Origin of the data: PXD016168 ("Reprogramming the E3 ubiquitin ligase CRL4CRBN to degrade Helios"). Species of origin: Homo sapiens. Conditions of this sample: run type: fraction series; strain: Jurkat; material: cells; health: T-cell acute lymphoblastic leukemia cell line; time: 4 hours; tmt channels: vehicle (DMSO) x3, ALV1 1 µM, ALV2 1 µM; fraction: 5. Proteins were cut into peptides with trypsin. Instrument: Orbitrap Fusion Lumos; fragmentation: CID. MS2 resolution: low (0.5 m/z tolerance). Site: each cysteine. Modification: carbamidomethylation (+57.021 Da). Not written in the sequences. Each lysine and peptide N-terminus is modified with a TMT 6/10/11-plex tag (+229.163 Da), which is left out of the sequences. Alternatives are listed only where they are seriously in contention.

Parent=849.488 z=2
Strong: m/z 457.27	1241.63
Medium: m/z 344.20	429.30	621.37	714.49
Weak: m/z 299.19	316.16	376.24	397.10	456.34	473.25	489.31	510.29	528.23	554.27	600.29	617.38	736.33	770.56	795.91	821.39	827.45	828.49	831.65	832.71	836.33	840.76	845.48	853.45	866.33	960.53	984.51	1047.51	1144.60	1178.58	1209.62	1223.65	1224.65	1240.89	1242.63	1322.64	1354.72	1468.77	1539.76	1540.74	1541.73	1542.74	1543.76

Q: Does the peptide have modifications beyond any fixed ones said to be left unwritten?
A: Negative.

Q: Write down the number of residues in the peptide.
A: Number of residues: 11.

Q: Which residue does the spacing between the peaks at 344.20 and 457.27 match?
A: The separation is 113.07, consistent with leucine or isoleucine (L/I) at residue mass 113.08.

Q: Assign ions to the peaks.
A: a1 at 316.16; b1 at 344.20; y1 at 376.24; a2 at 429.30; b2 at 457.27; y2 at 489.31; b3 at 554.27; y3 at 617.38; y9^2 at 621.37; y4 at 714.49; y5-H2O at 827.45; b6 at 853.45; y6 at 960.53; b7 at 984.51; y7 at 1047.51; y8 at 1144.60; b9 at 1209.62; y9-H2O at 1223.65; y9 at 1241.63; y9 M+1 at 1242.63; b10 at 1322.64; y10 at 1354.72

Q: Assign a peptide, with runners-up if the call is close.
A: NIPPSDMPQIK
Assignment confidence: 99%
Alternative assignments: none

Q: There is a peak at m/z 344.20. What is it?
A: Ion b1 is the peak at m/z 344.20: the first residue (N), charge 1+.